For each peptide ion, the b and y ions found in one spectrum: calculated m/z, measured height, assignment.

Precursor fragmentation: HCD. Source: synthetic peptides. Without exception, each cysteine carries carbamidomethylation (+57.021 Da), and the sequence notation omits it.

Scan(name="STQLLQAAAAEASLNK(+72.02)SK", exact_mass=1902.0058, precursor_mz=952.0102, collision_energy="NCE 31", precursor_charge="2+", ions={147.113: (100, "y1"), 189.087: (2, "b2"), 317.146: (33, "b3"), 430.230: (53, "b4"), 434.261: (6, "y3"), 543.314: (18, "b5"), 548.304: (31, "y4"), 742.409: (3, "b7"), 748.420: (9, "y6"), 819.457: (47, "y7"), 908.494: (3, "y17(2+)"), 1019.537: (32, "y9"), 1084.563: (31, "b11"), 1090.574: (21, "y10"), 1161.611: (27, "y11"), 1232.648: (12, "y12"), 1242.632: (10, "b13"), 1360.707: (52, "y13")})

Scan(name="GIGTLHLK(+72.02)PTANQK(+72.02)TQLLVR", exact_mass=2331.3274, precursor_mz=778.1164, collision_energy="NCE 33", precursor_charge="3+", ions={171.113: (14, "b2"), 175.119: (43, "y1"), 228.134: (14, "b3"), 274.187: (15, "y2"), 329.182: (8, "b4"), 387.271: (18, "y3"), 465.293: (4, "y7(2+)"), 500.355: (22, "y4"), 579.325: (11, "b6"), 628.414: (29, "y5"), 638.356: (4, "b12(2+)"), 692.409: (20, "b7"), 702.386: (6, "b13(2+)"), 720.912: (6, "y12(2+)"), 729.462: (100, "y6"), 892.525: (72, "b8"), 929.578: (61, "y7"), 1057.636: (24, "y8"), 1090.625: (6, "b10"), 1161.663: (18, "b11"), 1171.679: (29, "y9"), 1242.716: (12, "y10"), 1275.706: (8, "b12"), 1403.764: (19, "b13"), 1440.817: (8, "y12")})

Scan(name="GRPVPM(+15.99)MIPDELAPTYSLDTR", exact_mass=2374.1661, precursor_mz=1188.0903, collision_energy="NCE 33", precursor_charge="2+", ions={175.119: (15, "y1"), 214.130: (8, "b2"), 276.167: (100, "y2"), 410.251: (5, "b4"), 952.473: (7, "y8"), 1110.543: (7, "b10"), 1136.595: (7, "y10"), 1265.637: (26, "y11"), 1423.707: (3, "b13"), 1477.717: (13, "y13"), 1590.801: (3, "y14")})

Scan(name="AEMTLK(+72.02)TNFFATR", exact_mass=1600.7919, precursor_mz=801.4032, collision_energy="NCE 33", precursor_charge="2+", ions={175.119: (100, "y1"), 201.087: (65, "b2"), 347.204: (20, "y3"), 494.272: (14, "y4"), 755.383: (22, "y6"), 856.431: (56, "y7"), 1056.547: (28, "y8"), 1270.679: (15, "y10")})

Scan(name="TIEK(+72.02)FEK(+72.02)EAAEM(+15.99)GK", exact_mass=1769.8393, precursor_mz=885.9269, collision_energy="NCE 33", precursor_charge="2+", ions={147.113: (8, "y1"), 204.134: (33, "y2"), 215.139: (73, "b2"), 344.182: (23, "b3"), 351.170: (55, "y3"), 476.226: (3, "y8(2+)"), 480.212: (44, "y4"), 544.298: (36, "b4"), 551.249: (50, "y5"), 614.282: (3, "y10(2+)"), 622.286: (73, "y6"), 691.366: (7, "b5"), 714.340: (9, "y11(2+)"), 751.329: (61, "y7"), 820.409: (5, "b6"), 951.445: (60, "y8"), 1020.525: (2, "b7"), 1080.488: (71, "y9"), 1149.567: (2, "b8"), 1220.604: (3, "b9"), 1227.556: (100, "y10"), 1427.672: (24, "y11"), 1556.715: (25, "y12")})